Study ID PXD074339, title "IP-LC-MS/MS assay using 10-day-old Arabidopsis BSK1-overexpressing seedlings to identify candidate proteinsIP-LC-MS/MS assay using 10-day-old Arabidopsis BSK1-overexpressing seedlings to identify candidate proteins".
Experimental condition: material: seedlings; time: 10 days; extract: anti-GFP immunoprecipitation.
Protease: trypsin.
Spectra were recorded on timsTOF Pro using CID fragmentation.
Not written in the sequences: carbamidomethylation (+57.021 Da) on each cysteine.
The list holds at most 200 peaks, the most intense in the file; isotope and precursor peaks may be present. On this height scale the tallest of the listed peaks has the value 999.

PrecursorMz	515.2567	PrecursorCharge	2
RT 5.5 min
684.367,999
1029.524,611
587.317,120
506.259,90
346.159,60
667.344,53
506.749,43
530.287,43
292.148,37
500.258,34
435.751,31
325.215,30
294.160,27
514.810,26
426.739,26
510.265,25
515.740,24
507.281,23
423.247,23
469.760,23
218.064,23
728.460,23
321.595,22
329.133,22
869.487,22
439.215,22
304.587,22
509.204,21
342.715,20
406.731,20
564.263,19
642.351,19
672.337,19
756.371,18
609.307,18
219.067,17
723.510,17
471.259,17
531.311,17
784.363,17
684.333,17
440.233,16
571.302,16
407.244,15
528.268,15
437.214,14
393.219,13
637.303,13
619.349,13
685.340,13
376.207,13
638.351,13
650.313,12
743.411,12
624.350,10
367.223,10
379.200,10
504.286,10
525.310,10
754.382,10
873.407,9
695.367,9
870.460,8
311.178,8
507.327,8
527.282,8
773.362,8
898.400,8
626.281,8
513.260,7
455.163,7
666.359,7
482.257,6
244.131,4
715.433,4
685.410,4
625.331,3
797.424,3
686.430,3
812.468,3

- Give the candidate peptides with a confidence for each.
  CGKPGHFAR
Estimated confidence: firm
Lower-ranked matches: none

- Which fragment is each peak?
  684.367 -> y6; 587.317 -> y5; 506.259 -> prec-H2O^2; 346.159 -> b3; 667.344 -> y6-NH3; 506.749 -> prec-NH3^2; 530.287 -> y4; 294.160 -> y5^2; 426.739 -> y8-NH3^2; 218.064 -> b2; 329.133 -> b3-NH3; 869.487 -> y8; 439.215 -> int(PGHF); 406.731 -> y7^2; 756.371 -> a7; 784.363 -> b7; 637.303 -> b6; 376.207 -> y3-NH3; 513.260 -> y4-NH3; 812.468 -> y7